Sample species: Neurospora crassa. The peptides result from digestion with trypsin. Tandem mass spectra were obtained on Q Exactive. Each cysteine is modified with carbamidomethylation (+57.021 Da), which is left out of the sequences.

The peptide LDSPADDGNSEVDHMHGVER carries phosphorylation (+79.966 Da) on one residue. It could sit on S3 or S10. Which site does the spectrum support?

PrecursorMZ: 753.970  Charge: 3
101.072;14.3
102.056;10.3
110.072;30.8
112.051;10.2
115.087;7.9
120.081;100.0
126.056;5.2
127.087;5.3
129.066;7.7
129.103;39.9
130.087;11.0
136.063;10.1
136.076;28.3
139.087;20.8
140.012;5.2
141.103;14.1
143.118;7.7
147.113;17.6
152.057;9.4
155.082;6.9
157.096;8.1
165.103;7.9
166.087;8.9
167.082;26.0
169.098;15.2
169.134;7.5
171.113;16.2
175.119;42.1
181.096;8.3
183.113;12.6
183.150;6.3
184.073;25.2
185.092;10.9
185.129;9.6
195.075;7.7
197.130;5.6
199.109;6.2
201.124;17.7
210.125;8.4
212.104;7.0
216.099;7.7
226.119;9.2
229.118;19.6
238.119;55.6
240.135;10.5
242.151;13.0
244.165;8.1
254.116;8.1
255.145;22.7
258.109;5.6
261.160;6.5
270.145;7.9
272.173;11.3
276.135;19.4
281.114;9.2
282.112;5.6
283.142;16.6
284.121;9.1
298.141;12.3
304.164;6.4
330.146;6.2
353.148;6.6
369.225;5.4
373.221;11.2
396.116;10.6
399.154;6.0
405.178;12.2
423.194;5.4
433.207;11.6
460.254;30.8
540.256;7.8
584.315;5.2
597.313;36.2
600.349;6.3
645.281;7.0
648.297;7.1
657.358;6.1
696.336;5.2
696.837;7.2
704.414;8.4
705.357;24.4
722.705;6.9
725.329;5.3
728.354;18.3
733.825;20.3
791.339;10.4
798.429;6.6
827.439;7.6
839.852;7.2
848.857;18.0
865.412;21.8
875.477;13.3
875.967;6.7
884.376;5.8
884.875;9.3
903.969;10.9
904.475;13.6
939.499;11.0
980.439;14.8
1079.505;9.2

Answer: S3 (LDS(ph)PADDGNSEVDHMHGVER). Agreement with b3 at 396.116, y13^2+ at 733.825 and y15^2+ at 848.857 is found for S3 but not for S10.

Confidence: 99%
Marked peaks:
imm(E) 102.06
imm(H) 110.07
y1 175.12
a2 201.12
b2 229.12
b3-H3PO4 298.14
y2 304.16
b3 396.12
internal PADD 399.15
y7^2+ 433.21
y4 460.25
y9^2+ 540.26
y5 597.31
y11^2+ 648.30
y6 728.35
y13^2+ 733.83
y14^2+ 791.34
y15-H2O^2+ 839.85
y15^2+ 848.86
y7 865.41
y16^2+ 884.38
y16^2+ M+1 884.88
y8 980.44
y9 1079.51